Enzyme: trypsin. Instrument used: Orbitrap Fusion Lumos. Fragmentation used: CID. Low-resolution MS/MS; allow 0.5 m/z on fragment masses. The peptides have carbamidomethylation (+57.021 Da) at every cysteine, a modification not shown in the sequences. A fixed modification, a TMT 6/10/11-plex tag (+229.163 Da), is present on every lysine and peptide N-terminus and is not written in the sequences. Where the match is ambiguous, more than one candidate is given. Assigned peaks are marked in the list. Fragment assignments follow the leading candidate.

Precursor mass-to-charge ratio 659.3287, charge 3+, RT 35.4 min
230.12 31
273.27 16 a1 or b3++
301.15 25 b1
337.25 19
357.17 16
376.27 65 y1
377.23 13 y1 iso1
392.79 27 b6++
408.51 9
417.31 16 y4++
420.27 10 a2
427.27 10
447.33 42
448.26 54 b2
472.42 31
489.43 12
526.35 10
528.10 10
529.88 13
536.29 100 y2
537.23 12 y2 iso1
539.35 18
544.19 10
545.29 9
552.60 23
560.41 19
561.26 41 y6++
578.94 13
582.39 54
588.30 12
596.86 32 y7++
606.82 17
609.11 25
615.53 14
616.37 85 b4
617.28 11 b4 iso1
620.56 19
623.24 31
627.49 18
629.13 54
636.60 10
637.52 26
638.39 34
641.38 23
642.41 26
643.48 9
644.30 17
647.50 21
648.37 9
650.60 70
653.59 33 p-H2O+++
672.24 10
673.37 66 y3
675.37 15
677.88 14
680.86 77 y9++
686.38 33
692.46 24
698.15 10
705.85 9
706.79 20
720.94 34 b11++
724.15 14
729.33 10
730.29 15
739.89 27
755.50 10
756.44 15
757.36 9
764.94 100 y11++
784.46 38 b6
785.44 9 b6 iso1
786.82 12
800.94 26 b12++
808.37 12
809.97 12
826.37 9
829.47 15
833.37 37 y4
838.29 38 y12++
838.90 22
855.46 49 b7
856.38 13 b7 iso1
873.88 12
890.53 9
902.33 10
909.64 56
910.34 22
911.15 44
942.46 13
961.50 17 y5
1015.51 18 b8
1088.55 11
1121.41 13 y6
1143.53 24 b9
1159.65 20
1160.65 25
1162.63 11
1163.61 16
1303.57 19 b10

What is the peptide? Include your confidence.
AFPAPAACQCHCK
How sure: 99%

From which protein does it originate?
Chromodomain-helicase-DNA-binding protein 6 (CHD6, Q8TD26), residues 1929 to 1941.

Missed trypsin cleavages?
Missed sites: 0.

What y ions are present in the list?
y1, y2, y3, y4, y5, y6, y7, y9, y11 and y12.